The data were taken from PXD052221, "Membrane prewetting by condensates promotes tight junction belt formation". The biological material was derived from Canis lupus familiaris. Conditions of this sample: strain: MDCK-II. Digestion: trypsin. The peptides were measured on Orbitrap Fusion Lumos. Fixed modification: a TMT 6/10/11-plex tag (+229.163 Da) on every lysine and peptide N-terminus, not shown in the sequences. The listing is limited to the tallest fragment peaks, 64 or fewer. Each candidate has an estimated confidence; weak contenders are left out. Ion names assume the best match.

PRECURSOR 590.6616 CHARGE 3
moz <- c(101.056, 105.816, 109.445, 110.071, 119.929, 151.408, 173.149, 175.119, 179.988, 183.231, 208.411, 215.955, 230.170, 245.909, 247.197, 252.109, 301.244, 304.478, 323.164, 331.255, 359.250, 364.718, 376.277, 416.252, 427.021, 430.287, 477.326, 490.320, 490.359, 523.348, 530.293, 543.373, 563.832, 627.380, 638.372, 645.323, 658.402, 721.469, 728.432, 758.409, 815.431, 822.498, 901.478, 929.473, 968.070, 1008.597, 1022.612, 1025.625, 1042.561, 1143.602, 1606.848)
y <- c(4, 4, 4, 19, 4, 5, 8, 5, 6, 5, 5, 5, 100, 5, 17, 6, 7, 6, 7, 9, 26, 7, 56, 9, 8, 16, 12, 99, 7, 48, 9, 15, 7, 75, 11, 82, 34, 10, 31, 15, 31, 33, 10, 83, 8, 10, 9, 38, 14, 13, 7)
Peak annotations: 376.28 [y1 +K], 490.32 [y2 +N], 627.38 [y3 +H], 728.43 [y4 +T], 364.72 [y4^2], 416.25 [b1 +W], 530.29 [b2 +N], 645.32 [b3 +D], 758.41 [b4 +I], 815.43 [b5 +G], 929.47 [b6 +N], 1042.56 [b7 +I], 1143.60 [b8 +T], 359.25 [y1-17], 901.48 [a6], 252.11 [internal HN], 110.07 [imm H], 230.17 [whole tag]
Proposed sequence: WNDIGNITHNK
Est. probability: 99%
PTMs: only the fixed ones; Molecular formula: C73[13C]8H126N20[15N]2O22; Mass error: +0.2 ppm; Measured neutral mass: 1768.963 Da